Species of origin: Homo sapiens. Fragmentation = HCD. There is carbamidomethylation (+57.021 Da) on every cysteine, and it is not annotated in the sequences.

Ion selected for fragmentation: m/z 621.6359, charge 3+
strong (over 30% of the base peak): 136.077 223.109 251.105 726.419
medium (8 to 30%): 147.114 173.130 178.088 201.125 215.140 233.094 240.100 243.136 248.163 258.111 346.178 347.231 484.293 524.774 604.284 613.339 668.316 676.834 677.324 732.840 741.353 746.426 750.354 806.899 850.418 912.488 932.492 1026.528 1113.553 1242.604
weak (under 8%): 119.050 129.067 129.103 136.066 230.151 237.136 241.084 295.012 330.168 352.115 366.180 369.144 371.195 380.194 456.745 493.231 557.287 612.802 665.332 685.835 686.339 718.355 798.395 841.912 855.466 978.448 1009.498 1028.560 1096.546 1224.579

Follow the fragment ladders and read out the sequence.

The precursor sits at m/z 621.6359 with charge 3+, so the neutral mass is 1861.886 Da.

y series, C-terminal end first, starting from the mass of water plus a proton (19.018):
y1 147.114: +128.096 = K
y2 248.163: +101.049 = T
y3 347.231: +99.068 = V
y4 484.293: +137.062 = H
y5 613.339: +129.046 = E
y6 726.419: +113.080 = L/I
y7 855.466: +129.047 = E
y8 912.488: +57.022 = G
y9 1026.528: +114.040 = N
y10 1113.553: +87.025 = S
y11 1242.604: +129.051 = E
How far from the last y ion to MH+? 620.29 = a stretch of undetermined residues

The b series goes from the N-terminus, and its starting value is a proton (1.007):
b2 251.105: +250.098 = a gap that could be S + Y
b4 493.231: +242.126 = a gap that could be E + L/I, or K + N

Given the precursor mass, the b ion at 493.231 and the y ion at 1242.604 break bonds that are 128.07 apart: Q

That gives {250.098}{242.126}QESNGELEHVTK; these steps do not settle the rest. Any L could be I.

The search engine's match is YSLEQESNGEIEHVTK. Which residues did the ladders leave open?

YS accounts for the 250.098 gap (calc. 250.095).
LE accounts for the 242.126 gap (calc. 242.127).
The peptide's calculated mass is 1861.869 Da.

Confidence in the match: 99%
Peak annotations:
129.103  y1-H2O
136.077  immonium Y
147.114  y1
173.130  internal SL-CO
201.125  internal SL
215.140  internal LE-CO
223.109  a2
230.151  y2-H2O
233.094  b2-H2O
237.136  internal HV
240.100  internal EQ-H2O
243.136  internal LE
248.163  y2
251.105  b2
258.111  internal EQ
330.168  internal SLE
346.178  b3-H2O
347.231  y3
366.180  internal EHV
371.195  internal LEQ
380.194  internal IEH
456.745  y8²⁺
484.293  y4
493.231  b4
557.287  y10²⁺
612.802  y11-H2O²⁺
613.339  y5
676.834  y12-H2O²⁺
677.324  y12-NH3²⁺
685.835  y12²⁺
686.339  y12²⁺ isotope
726.419  y6
741.353  y13-H2O²⁺
750.354  y13²⁺
798.395  y14-NH3²⁺
806.899  y14²⁺
841.912  y15-NH3²⁺
850.418  y15²⁺
855.466  y7
912.488  y8
1009.498  y9-NH3
1026.528  y9
1096.546  y10-NH3
1113.553  y10
1224.579  y11-H2O
1242.604  y11